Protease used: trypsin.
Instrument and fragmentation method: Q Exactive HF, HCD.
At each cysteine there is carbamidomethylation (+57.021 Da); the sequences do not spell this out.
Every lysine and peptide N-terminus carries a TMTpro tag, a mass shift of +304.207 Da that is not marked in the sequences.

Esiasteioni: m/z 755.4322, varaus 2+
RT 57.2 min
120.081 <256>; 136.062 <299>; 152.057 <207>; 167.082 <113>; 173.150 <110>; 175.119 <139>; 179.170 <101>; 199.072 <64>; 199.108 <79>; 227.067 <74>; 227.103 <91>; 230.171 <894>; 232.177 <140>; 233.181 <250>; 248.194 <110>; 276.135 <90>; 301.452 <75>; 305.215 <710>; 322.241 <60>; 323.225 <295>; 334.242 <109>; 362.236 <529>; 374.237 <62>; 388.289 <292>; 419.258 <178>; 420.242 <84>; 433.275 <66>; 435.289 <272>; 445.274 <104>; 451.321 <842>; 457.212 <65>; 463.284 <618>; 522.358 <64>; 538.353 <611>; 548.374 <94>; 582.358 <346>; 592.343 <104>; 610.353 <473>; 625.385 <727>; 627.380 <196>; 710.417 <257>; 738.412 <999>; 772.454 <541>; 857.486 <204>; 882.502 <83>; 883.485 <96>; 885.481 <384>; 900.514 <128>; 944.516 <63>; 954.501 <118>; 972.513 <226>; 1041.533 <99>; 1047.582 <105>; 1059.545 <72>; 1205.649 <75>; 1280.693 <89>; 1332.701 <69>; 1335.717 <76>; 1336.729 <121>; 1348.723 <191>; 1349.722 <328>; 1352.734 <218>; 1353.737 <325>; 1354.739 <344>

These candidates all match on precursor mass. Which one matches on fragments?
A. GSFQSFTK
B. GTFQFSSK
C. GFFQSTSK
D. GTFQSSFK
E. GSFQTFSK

Answer: B
Looking at matched b and y ions, we get 3 for A, 13 for B, 5 for C, 9 for D and 5 for E.

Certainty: very strong, 99%
Matched peaks:
120.08,immonium F
276.14,int(FQ)
305.22,tag ion
334.24,a1
362.24,b1
435.29,a2
445.27,b2-H2O
451.32,y1
463.28,b2
538.35,y2
582.36,a3
592.34,b3-H2O
610.35,b3
625.39,y3
710.42,a4
738.41,b4
772.45,y4
857.49,a5
882.50,y5-H2O
883.49,y5-NH3
885.48,b5
900.51,y5
944.52,a6
954.50,b6-H2O
972.51,b6
1041.53,b7-H2O
1047.58,y6
1059.55,b7